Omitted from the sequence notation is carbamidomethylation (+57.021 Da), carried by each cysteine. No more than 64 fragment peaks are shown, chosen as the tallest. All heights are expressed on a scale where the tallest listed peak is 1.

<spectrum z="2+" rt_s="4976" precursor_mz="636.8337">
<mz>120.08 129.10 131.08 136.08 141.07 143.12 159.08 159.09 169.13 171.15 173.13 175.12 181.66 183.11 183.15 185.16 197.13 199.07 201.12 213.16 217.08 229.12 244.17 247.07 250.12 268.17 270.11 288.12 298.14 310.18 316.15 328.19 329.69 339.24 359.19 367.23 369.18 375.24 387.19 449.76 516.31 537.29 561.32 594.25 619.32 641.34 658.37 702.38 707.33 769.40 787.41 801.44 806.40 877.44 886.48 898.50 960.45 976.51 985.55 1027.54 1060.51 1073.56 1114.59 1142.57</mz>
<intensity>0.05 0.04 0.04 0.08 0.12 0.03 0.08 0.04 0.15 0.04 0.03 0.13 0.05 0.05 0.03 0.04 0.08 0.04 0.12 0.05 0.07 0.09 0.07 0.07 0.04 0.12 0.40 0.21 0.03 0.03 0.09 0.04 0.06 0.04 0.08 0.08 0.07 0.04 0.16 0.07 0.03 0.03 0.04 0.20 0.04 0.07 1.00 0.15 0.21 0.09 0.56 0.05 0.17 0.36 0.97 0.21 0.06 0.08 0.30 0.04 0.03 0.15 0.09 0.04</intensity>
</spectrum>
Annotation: y1 175.12 | y3 375.24 | y4 561.32 | y5 658.37 | y5^2 329.69 | y6 787.41 | y7 886.48 | y8 985.55 | y9 1114.59 | b2 159.08 | b3 288.12 | b4 387.19 | y5-17 641.34 | y6-18 769.40 | b2-18 141.07 | b3-18 270.11 | b4-18 369.18 | a2 131.08 | a4 359.19 | internal SE-18 199.07 | internal SE 217.08 | internal EV 229.12 | internal SEV-18 298.14 | internal EVV-18 310.18 | internal SEV 316.15 | internal EVV 328.19 | imm W 159.09
Leading candidate: ASEVVEPWSLR (99%)
Formula: C57H89N15O18 | Calculated mass: 1271.6510 Da | Error: +1.4 ppm | Matched intensity: 61% | Bonds covered: 8 of 10 | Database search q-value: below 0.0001 | Organism: Mycobacterium tuberculosis | Neutral mass: 1271.653 Da
Likely interfering peptide: VTPVAVIGMACR (2+, m/z 637.34): b2 201.12 | y5 594.25 | y6 707.33 | y7 806.40 | y8 877.44 | y9 976.51 | y10 1073.56

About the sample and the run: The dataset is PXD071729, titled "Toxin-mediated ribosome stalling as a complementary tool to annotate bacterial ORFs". The sample was prepared from Mycobacterium tuberculosis H37Rv. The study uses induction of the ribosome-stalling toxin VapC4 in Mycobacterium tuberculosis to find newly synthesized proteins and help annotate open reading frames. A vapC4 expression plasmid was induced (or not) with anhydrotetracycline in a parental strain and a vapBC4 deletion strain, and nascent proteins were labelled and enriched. Digestion of the proteins employed trypsin. These spectra were measured on Orbitrap Eclipse.